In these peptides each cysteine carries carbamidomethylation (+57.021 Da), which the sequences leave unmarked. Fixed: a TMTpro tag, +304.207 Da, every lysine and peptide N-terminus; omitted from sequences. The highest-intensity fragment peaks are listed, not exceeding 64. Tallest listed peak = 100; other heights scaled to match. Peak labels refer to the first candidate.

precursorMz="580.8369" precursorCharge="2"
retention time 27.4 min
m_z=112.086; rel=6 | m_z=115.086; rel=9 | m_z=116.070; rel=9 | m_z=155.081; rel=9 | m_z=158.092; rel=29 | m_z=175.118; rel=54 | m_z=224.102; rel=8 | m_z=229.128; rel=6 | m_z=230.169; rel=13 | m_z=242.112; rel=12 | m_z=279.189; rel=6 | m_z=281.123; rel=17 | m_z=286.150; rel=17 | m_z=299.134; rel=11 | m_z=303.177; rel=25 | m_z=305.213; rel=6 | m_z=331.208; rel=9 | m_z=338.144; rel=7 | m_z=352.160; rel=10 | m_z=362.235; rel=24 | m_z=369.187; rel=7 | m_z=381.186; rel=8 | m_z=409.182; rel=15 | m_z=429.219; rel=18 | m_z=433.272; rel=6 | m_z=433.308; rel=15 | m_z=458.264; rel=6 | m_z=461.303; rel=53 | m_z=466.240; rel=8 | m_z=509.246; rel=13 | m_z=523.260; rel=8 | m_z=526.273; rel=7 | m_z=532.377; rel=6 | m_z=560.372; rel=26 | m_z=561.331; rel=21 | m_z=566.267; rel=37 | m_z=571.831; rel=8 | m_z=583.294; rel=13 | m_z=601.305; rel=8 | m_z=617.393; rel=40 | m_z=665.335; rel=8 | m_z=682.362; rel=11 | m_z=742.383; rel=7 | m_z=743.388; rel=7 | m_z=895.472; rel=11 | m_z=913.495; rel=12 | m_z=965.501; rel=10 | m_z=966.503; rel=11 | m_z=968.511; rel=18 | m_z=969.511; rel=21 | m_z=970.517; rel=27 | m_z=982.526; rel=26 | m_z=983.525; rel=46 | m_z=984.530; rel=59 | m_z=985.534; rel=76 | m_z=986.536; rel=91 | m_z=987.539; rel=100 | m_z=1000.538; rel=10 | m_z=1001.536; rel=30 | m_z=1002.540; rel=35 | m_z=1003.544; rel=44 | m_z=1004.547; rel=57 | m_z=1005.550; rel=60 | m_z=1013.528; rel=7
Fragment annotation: 175.118 [y1+ +R]; 303.177 [y3+ +GA]; 601.305 [y6+ +GP[Oxidation]Q]; 362.235 [b1+ +G]; 461.303 [b2+ +V]; 560.372 [b3+ +V]; 617.393 [b4+ +G]; 158.092 [y1-NH3+]; 229.128 [y2-NH3+]; 286.150 [y3-NH3+]; 433.308 [a2+]; 532.377 [a3+]; 571.831 [precursor-H2O++]; 299.134 [int GP[Oxidation]Q]; 112.086 [imm. R-NH3]; 305.213 [intact tag]
Best match: GVVGP[Oxidation]QGAR, fair

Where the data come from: Organism of origin: Homo sapiens. Experimental condition: strain: IMR-90; material: lung fibroblast culture supernatant (secretome); method: TMT multiplexed, Orbitrap Fusion Lumos; extract: tryptic peptides. The sample was digested using trypsin.